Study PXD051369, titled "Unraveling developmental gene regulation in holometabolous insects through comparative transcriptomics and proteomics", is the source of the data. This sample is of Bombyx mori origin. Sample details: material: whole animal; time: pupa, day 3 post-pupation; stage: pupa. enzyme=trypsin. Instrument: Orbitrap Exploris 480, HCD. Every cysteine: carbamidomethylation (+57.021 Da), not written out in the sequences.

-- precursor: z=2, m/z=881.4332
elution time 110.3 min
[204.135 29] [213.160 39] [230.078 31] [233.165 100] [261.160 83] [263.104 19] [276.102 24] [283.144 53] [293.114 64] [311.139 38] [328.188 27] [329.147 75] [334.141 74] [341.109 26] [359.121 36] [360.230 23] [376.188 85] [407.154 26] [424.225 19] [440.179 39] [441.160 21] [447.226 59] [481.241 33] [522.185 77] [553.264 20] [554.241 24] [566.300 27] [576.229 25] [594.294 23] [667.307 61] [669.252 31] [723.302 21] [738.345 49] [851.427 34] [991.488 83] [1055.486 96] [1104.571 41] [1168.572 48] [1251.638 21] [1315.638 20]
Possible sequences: {"LFDAFIGM[Oxidation]LAGENYGK": "high"}
PTMs: oxidation on M8
Theoretical neutral mass: 1760.8444 Da
Backbone bonds with an ion: 10 of 15
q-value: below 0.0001
Precursor neutral mass: 1760.852 Da
Residues the ladder does not order: L1-F2, G7-M8, G11-E12, N13-Y14, G15-K16
Annotated peaks: 204.135 y2+, 233.165 a2+, 261.160 b2+, 263.104 internal-FD, 334.141 internal-FDA, 376.188 b3+, 447.226 b4+, 481.241 y4+, 566.300 a5+, 594.294 b5+, 667.307 y6+, 738.345 y7+, 851.427 y8+, 991.488 y10-CH4SO+, 1055.486 y10+, 1104.571 y11-CH4SO+, 1168.572 y11+, 1251.638 y12-CH4SO+, 1315.638 y12+